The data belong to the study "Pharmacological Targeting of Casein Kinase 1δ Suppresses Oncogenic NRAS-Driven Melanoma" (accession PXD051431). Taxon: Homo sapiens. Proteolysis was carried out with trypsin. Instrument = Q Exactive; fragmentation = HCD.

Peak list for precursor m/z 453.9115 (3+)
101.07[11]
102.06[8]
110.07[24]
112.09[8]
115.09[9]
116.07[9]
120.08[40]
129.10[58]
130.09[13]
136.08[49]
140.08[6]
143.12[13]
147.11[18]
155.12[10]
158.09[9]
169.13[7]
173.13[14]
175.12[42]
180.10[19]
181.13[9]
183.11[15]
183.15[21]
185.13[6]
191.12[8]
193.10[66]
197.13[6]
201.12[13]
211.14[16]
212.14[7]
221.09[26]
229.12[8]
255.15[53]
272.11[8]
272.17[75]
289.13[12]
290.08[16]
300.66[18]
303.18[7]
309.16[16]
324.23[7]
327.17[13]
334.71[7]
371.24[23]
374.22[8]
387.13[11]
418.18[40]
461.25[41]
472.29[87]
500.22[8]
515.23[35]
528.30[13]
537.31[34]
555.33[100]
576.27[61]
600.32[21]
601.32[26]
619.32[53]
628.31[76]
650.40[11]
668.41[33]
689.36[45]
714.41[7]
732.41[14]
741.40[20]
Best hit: KC(cam)EPIIM(ox)TVPR
Certainty: high, 99%
PTMs: carbamidomethylation on C2 and oxidation on M7; Elemental formula: C58H102N16O17S2; Theoretical neutral mass: 1358.7050 Da; Error: +5.6 ppm; Explained intensity: 52%; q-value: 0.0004; Measured neutral mass: 1358.713 Da; Residues the ladder does not order: K1-C2
Matched peaks: [(555.33, "y5-CH4SO"), (472.29, "y4"), (628.31, "b5"), (272.17, "y2"), (619.32, "y5"), (255.15, "y2-NH3"), (175.12, "y1"), (461.25, "IM(ox)TV internal"), (418.18, "b3"), (515.23, "b4"), (668.41, "y6-CH4SO"), (601.32, "y5-H2O"), (371.24, "y3"), (600.32, "a5"), (741.40, "b6"), (732.41, "y6"), (289.13, "b2"), (387.13, "C(cam)EP internal"), (158.09, "y1-NH3"), (272.11, "b2-NH3"), (500.22, "C(cam)EPI internal"), (102.06, "E immonium"), (112.09, "R-NH3 immonium"), (324.23, "PII internal")]